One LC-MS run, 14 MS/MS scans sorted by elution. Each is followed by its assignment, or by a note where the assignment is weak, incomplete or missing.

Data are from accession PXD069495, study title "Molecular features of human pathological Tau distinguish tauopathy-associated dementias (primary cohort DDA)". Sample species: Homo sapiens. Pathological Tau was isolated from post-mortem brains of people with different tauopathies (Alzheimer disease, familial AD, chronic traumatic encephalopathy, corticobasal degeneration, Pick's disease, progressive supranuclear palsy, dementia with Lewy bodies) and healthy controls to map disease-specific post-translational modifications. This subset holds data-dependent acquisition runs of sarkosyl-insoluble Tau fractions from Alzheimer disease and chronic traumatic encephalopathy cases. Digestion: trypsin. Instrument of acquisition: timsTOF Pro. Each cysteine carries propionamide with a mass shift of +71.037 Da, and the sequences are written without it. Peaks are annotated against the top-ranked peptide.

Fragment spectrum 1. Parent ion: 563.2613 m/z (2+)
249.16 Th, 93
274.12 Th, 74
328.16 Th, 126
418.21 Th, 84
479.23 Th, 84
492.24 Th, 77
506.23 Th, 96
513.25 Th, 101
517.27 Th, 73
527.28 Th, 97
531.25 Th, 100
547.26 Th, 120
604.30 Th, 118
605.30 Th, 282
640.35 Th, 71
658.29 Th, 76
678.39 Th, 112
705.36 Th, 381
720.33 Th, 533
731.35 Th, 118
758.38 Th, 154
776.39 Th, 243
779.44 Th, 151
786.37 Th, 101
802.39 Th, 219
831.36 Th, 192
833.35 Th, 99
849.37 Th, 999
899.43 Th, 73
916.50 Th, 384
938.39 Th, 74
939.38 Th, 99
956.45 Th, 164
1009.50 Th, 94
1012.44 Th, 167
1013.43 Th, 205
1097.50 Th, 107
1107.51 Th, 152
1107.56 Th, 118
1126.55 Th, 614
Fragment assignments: -
First choice: no peptide assigned
Observed mass: 1124.508 Da

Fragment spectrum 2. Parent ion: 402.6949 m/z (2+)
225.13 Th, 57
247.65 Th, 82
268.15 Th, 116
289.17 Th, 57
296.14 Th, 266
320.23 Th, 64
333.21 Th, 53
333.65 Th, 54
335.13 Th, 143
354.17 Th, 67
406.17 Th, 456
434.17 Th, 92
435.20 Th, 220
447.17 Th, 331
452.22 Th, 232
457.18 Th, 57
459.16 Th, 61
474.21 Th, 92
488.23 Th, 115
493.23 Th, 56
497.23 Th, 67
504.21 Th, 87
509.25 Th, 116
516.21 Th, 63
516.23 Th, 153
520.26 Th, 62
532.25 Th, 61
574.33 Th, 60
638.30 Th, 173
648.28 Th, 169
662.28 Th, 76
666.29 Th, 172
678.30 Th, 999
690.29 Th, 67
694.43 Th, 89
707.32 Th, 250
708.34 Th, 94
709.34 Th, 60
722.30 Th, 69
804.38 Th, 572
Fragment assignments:
289.17  y3
435.20  y4-17
452.22  y4
509.25  y5
516.23  b5
804.38  precursor
First choice: ASHGYGGR [0.55]
Observed mass: 803.375 Da

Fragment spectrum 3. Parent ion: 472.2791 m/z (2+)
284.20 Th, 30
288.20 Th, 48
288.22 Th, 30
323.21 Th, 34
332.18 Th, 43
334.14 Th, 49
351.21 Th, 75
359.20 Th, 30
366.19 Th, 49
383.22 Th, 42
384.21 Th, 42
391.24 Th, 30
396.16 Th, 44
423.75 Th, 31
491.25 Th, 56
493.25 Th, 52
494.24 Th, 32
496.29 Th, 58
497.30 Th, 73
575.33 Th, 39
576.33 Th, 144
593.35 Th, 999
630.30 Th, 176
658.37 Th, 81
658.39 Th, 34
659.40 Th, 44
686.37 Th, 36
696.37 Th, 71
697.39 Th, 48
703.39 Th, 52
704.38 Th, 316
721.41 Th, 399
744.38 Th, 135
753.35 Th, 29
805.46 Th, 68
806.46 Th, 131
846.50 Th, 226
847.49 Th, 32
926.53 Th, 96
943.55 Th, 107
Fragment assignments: -
First choice: unidentified
Observed mass: 942.544 Da

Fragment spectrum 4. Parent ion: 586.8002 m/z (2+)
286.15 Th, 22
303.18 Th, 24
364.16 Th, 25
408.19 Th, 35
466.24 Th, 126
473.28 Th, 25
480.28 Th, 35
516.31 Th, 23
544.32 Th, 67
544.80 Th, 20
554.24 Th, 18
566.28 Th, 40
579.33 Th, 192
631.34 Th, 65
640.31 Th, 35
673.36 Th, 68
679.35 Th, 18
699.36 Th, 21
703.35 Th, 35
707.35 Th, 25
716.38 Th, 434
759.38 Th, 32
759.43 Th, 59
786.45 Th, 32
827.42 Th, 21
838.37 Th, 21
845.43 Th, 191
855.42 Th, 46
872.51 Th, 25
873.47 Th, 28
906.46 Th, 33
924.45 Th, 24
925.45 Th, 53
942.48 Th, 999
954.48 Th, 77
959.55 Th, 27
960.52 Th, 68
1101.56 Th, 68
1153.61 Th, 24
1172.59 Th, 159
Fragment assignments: -
First choice: no reliable match
Observed mass: 1171.586 Da

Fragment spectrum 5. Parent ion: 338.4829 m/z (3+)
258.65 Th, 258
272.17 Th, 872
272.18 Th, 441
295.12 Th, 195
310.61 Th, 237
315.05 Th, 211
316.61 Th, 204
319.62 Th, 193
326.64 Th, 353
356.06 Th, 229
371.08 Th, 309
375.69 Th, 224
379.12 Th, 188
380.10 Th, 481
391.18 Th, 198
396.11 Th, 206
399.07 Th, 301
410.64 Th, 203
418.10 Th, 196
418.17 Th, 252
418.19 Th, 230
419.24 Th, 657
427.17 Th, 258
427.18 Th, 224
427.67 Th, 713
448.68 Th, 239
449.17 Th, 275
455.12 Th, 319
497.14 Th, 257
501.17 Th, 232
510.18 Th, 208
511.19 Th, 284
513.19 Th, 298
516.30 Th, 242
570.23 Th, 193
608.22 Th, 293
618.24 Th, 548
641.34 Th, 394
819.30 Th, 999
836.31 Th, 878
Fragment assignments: -
First choice: no peptide assigned
Observed mass: 1012.427 Da

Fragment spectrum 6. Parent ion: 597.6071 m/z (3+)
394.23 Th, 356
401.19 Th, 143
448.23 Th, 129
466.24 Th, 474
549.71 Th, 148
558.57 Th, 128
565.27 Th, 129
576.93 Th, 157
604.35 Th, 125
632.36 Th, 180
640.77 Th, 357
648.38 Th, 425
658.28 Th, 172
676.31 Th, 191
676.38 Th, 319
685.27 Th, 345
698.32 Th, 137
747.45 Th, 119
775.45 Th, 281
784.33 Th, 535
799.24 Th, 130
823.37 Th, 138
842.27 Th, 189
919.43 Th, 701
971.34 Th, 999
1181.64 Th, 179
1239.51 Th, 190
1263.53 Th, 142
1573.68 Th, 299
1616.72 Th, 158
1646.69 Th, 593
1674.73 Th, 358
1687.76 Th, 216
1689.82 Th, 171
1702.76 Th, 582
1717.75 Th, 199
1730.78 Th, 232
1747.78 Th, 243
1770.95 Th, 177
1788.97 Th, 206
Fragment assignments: -
First choice: no confident match
Observed mass: 1789.799 Da

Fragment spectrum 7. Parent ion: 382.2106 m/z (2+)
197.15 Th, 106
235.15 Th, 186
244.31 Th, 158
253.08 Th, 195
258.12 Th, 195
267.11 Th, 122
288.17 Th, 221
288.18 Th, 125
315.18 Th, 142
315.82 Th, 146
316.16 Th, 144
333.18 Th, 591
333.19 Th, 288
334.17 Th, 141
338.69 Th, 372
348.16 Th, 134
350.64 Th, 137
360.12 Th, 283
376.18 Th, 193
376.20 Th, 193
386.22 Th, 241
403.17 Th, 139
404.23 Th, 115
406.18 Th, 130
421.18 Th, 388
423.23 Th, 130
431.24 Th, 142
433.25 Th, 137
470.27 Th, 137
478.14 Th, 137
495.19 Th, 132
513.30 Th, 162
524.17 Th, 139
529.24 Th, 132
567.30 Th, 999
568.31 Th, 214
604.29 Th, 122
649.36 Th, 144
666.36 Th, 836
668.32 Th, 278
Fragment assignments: -
First choice: unidentified
Observed mass: 762.407 Da

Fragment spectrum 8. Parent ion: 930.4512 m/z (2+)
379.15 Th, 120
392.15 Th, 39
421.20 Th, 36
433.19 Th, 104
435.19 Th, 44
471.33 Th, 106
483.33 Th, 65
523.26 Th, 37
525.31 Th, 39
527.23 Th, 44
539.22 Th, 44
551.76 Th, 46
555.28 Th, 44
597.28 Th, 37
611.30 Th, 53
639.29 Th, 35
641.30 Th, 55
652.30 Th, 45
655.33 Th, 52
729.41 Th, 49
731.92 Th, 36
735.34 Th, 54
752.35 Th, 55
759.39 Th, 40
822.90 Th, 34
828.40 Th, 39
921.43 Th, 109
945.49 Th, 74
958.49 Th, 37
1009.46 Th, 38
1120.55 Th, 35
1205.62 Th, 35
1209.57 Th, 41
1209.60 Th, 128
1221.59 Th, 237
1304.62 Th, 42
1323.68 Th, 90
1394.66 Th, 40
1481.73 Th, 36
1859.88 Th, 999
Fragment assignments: -
First choice: unidentified
Observed mass: 1858.888 Da

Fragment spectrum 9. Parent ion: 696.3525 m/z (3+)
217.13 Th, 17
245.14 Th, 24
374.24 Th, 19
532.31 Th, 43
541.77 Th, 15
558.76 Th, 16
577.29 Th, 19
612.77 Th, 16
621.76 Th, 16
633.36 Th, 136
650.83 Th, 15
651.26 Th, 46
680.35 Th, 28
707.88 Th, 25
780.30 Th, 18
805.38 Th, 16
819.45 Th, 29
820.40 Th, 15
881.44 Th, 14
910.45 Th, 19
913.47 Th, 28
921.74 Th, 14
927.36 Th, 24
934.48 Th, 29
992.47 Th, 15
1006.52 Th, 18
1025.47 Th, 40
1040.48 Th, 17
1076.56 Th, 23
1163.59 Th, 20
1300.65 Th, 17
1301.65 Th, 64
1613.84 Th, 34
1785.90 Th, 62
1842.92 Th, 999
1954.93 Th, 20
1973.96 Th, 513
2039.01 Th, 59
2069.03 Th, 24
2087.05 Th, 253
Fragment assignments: -
First choice: unassigned
Observed mass: 2086.036 Da

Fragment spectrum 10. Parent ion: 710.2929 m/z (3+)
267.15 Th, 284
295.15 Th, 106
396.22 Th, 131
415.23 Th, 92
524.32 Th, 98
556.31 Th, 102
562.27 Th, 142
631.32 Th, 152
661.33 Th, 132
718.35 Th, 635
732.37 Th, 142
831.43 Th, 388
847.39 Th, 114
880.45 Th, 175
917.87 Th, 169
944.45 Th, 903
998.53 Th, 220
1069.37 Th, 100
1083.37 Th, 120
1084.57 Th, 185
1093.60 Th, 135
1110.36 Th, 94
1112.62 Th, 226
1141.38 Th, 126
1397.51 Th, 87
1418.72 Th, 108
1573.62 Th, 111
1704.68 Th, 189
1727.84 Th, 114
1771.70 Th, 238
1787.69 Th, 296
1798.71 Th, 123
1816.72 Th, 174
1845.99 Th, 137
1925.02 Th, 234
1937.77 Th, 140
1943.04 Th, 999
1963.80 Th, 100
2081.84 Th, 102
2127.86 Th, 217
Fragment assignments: -
First choice: none found
Observed mass: 2127.857 Da

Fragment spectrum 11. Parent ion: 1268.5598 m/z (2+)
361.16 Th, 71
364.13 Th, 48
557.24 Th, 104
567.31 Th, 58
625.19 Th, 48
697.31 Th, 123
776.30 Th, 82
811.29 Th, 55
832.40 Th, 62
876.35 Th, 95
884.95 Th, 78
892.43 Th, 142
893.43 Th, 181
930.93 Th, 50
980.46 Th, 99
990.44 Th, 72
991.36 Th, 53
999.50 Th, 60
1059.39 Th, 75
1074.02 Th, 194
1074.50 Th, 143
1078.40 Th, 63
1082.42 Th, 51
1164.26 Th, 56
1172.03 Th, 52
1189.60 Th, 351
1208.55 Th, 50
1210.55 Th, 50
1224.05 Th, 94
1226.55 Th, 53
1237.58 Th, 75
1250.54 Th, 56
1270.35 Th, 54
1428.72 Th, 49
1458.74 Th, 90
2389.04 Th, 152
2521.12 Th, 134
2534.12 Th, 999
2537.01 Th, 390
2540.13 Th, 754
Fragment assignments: -
First choice: unknown
Observed mass: 2535.105 Da

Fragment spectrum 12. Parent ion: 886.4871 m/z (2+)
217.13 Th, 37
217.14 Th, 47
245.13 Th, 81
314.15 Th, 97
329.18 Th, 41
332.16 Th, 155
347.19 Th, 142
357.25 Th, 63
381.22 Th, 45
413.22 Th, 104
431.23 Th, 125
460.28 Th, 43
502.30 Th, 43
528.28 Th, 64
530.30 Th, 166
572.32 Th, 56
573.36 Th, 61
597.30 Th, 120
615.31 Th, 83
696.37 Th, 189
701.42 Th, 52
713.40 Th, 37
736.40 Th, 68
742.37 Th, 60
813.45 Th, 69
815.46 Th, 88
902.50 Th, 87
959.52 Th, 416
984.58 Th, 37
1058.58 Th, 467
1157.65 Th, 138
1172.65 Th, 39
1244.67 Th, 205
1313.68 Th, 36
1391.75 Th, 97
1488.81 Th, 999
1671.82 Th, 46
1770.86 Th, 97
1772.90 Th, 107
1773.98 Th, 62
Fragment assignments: -
First choice: unidentified
Observed mass: 1770.960 Da

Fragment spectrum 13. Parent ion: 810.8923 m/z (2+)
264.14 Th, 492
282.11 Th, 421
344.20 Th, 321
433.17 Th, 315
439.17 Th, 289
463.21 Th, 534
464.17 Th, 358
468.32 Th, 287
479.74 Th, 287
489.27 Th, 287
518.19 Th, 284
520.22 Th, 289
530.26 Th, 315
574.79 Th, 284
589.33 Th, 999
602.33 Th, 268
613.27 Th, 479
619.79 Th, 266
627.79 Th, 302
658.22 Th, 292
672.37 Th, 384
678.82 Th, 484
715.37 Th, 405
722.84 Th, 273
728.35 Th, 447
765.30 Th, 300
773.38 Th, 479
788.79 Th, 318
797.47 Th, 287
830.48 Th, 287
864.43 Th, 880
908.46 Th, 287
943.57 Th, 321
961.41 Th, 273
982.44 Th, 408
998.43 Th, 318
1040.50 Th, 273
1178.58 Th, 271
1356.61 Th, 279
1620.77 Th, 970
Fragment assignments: -
First choice: no reliable match
Observed mass: 1619.770 Da

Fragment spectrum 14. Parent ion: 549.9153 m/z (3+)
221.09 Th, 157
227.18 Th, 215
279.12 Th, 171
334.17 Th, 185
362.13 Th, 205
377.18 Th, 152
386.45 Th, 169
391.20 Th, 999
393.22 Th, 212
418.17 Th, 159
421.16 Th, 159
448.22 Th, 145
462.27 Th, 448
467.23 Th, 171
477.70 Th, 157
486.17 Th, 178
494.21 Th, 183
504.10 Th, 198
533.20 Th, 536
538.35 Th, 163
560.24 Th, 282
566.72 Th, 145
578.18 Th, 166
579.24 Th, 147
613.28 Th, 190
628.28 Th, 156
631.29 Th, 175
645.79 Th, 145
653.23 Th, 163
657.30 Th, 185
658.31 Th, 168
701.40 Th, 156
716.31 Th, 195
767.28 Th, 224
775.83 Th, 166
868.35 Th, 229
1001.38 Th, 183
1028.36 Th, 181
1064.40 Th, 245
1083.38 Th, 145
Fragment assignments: -
First choice: not identified
Observed mass: 1646.724 Da